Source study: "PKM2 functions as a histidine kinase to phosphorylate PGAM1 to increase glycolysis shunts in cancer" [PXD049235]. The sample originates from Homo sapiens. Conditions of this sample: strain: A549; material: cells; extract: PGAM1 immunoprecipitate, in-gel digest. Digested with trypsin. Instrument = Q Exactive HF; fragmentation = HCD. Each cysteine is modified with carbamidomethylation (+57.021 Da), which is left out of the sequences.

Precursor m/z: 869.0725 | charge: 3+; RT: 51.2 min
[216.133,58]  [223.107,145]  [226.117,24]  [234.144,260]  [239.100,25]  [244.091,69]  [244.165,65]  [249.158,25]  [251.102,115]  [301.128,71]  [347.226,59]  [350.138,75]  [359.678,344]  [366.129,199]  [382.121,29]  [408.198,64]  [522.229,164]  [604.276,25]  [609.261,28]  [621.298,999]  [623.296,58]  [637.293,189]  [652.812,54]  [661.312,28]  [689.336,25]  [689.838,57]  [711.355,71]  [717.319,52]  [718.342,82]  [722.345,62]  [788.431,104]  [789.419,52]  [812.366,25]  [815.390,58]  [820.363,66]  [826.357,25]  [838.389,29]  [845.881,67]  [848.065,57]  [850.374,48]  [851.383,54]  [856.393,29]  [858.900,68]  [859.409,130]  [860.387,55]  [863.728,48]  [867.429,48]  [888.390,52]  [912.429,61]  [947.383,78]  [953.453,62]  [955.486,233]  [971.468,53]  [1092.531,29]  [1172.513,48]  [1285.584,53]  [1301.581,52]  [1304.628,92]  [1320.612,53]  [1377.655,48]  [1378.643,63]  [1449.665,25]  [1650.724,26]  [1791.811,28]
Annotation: 621.298 is b5, 359.678 is b6^2+, 234.144 is y2, 955.486 is y8, 366.129 is int SYD, 522.229 is b4, 223.107 is int SY-28, 251.102 is int SY, 1304.628 is y11, 718.342 is b6, 711.355 is y6, 408.198 is b7^2+, 722.345 is int PFYSNI, 347.226 is y3, 815.390 is b7, 216.133 is y2-18, 652.812 is y11^2+, 1301.581 is b11, 1172.513 is y20-18^2+, 1092.531 is y9, 609.261 is int PFYSN, 1650.724 is b14, 604.276 is b5-17, 1449.665 is b13-64
Peptide: RSYDVPPP(+15.99)PM(+15.99)EPDHPFYSNISK (confidence 25%); RSYDVPPPP(+15.99)M(+15.99)EPDHPFYSNISK (confidence 25%); RSYDVPPPPM(+15.99)EP(+15.99)DHPFYSNISK (confidence 15%); RSYDVPPPPM(+15.99)EPDH(+15.99)PFYSNISK (confidence 5%)
Neutral mass: 2604.196 Da